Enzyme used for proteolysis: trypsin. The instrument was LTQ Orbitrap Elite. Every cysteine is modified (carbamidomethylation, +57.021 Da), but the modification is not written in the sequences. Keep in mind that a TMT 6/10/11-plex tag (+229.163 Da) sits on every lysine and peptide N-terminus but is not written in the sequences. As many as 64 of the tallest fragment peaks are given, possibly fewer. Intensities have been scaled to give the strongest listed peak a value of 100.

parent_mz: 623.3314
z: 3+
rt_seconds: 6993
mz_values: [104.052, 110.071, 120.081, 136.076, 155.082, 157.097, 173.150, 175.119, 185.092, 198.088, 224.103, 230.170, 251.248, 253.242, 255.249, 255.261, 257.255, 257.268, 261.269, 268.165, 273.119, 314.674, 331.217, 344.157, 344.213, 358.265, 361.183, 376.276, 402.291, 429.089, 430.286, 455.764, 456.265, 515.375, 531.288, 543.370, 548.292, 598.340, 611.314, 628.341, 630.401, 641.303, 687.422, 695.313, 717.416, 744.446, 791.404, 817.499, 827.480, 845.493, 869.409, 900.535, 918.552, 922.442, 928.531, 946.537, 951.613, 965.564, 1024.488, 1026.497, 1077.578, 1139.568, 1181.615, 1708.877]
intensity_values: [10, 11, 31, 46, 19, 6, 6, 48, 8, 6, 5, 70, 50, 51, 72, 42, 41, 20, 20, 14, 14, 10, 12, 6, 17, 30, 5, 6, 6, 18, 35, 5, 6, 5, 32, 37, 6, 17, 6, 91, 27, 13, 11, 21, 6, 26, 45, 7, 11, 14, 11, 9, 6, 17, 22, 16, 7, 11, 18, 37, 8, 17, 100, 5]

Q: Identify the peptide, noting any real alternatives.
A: TVLSGGTTMYPGIADR - very high

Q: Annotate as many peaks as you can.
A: y6 628.341 | cleaved tag 230.170 | y1 175.119 | imm(Y) 136.076 | y7 791.404 | b3 543.370 | b2 430.286 | y5 531.288 | b4 630.401 | b6 744.446 | b8-H2O 928.531 | internal PG 155.082 | y8 922.442 | b8 946.537 | internal PGI 268.165 | b7 845.493 | y2-NH3 273.119 | b1 331.217 | b5 687.422 | b7-H2O 827.480 | y6++ 314.674 | imm(M) 104.052 | b9 1077.578 | a7 817.499 | y6-NH3 611.314 | y3-NH3 344.157 | a2 402.291 | y3 361.183 | a3 515.375

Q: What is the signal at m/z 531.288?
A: What appears at m/z 531.288 is y5, namely the last 5 residues (GIADR), charge 1+.

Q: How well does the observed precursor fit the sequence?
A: The deviation from the calculated m/z of 623.3310 is +0.6 ppm.

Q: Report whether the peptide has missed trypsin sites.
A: No missed cleavages.